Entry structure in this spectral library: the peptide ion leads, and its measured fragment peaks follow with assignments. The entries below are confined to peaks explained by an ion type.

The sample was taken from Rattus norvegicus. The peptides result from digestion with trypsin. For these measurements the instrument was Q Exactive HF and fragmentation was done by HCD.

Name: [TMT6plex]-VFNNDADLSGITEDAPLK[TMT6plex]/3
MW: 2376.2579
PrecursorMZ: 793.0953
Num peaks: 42
143.1182 3 int(GI-CO)
171.1132 2 int(GI)
183.1134 2 int(LS-H2O)
187.0713 2 int(DA)
201.1239 2 int(LS)
203.1027 3 int(TE-CO)
215.1392 4 int(IT)
230.1709 8 tag ion
231.0979 8 int(TE)
245.0783 2 int(ED)
254.1513 3 int(GIT-H2O)
272.1596 4 int(GIT)
293.7100 12 y3^2
329.2379 7 b1
346.1248 13 int(TED)
359.1919 3 int(SGIT)
376.2761 28 y1
417.1602 3 int(TEDA)
476.3106 5 b2
489.3605 10 y2
586.4136 100 y3
590.3515 5 b3
657.4517 27 y4
704.3980 5 b4
772.4781 22 y5
819.4214 13 b5
883.5092 2 y6-H2O
890.4561 10 b6
901.5221 11 y6
984.5629 2 y7-H2O
988.4683 2 b7-NH3
1002.5684 22 y7
1005.4854 50 b7
1118.5718 14 b8
1172.6720 3 y9
1187.5892 3 b9-H2O
1205.5995 10 b9
1244.6140 5 b10-H2O
1259.7164 2 y10
1262.6235 21 b10
1347.7108 2 a11
1375.7067 6 b11
Probability: 99%

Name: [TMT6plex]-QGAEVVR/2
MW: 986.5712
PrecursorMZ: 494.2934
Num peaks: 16
101.0714 6 immonium Q
102.0555 6 immonium E
112.0876 9 immonium R-NH3
158.0925 21 y1-NH3
175.1192 100 y1
230.1707 59 tag ion
257.1606 11 y2-NH3
274.1885 5 y2
358.2309 10 b1
373.2559 12 y3
486.2864 11 b3
615.3317 38 b4
630.3630 11 y6
686.4084 4 a5
714.3987 37 b5
813.4724 13 b6
Probability: 99%

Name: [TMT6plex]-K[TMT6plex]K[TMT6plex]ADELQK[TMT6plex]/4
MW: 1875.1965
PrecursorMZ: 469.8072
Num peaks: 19
101.0714 10 immonium Q
102.0554 17 immonium E
230.1709 80 tag ion
244.1586 6 y2-NH3^2
376.2755 79 y1
377.5881 100 b4^3
420.6019 39 b5^3
458.2991 13 b6^3
465.3032 10 p-H2O^4
465.5534 13 p-NH3^4
487.3140 24 y2-NH3
500.9849 8 b7^3
504.3346 42 y2
565.8795 13 b4^2
617.4247 12 y3
630.3947 12 b5^2
686.9443 8 b6^2
746.4645 40 y4
844.4695 10 y5-NH3
Probability: 90%